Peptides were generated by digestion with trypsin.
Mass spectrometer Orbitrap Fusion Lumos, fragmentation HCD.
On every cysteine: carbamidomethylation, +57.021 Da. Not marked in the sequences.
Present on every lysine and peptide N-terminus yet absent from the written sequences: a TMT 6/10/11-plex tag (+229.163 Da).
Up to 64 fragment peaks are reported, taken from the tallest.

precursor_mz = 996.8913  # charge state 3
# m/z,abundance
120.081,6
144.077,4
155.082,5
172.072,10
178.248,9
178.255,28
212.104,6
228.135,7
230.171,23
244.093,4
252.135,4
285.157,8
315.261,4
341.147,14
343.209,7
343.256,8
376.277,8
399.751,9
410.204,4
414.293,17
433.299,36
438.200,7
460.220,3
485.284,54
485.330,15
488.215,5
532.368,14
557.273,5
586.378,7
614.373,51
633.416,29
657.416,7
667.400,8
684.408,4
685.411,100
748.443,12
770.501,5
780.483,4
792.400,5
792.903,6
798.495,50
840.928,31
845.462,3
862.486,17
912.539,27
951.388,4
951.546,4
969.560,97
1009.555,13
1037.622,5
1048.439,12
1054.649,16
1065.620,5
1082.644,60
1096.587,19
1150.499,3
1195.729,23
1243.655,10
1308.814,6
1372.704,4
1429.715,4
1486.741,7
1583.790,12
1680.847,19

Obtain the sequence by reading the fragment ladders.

Precursor neutral mass is 2987.652 Da (m/z 996.8913, charge state 3+).

For the y series, read from the C-terminus and start from water plus a proton (19.018):
y1 376.277: +357.259 = K(+229.16)
y2 433.299: +57.022 = G
y3 532.368: +99.069 = V
y4 633.416: +101.048 = T
y5 748.443: +115.027 = D
y6 862.486: +114.043 = N
y7 1009.555: +147.069 = F
y8 1096.587: +87.032 = S
y9 1243.655: +147.068 = F
y10 1372.704: +129.049 = E
y11 1429.715: +57.011 = G
y12 1486.741: +57.026 = G
y13 1583.790: +97.049 = P
y14 1680.847: +97.057 = P
Going from the last y ion to the whole peptide (MH+): 1307.81 = an open gap

b ions: N-terminus first, starting mass one proton (1.007):
b1 343.256: +342.249 = L/I with the terminal +229.16
b2 414.293: +71.037 = A
b3 485.330: +71.037 = A
b4 614.373: +129.043 = E
b5 685.411: +71.038 = A
b6 798.495: +113.084 = L/I
b7 912.539: +114.044 = N
b8 969.560: +57.021 = G
b9 1082.644: +113.084 = L/I
b10 1195.729: +113.085 = L/I
b11 1308.814: +113.085 = L/I

Sequence matched: LAAEAINGLILPPGGEFSFNDTVGK (theoretical mass 2987.637 Da). The masses do not tell L from I, so that choice is not read from the ladders.

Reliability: 99%
Fragment assignments: 376.277 -> y1, 433.299 -> y2, 532.368 -> y3, 633.416 -> y4, 748.443 -> y5, 862.486 -> y6, 1009.555 -> y7, 1096.587 -> y8, 1243.655 -> y9, 1372.704 -> y10, 1429.715 -> y11, 1486.741 -> y12, 1583.790 -> y13, 792.400 -> y13 2+, 1680.847 -> y14, 840.928 -> y14 2+, 343.256 -> b1, 414.293 -> b2, 485.330 -> b3, 614.373 -> b4, 685.411 -> b5, 798.495 -> b6, 912.539 -> b7, 969.560 -> b8, 1082.644 -> b9, 1195.729 -> b10, 1308.814 -> b11, 845.462 -> y6-NH3, 667.400 -> b5-H2O, 780.483 -> b6-H2O, 951.546 -> b8-H2O, 1065.620 -> b9-NH3, 315.261 -> a1, 586.378 -> a4, 657.416 -> a5, 770.501 -> a6, 1054.649 -> a9, 144.077 -> NG-CO internal, 155.082 -> PG internal, 172.072 -> NG internal, 212.104 -> PGG internal, 228.135 -> IN internal, 244.093 -> GGE internal, 252.135 -> PPG internal, 285.157 -> ING internal, 341.147 -> PGGE internal, 438.200 -> PPGGE internal, 488.215 -> PGGEF internal, 120.081 -> imm. F, 230.171 -> tag ion, 792.903 -> y13 2+ iso1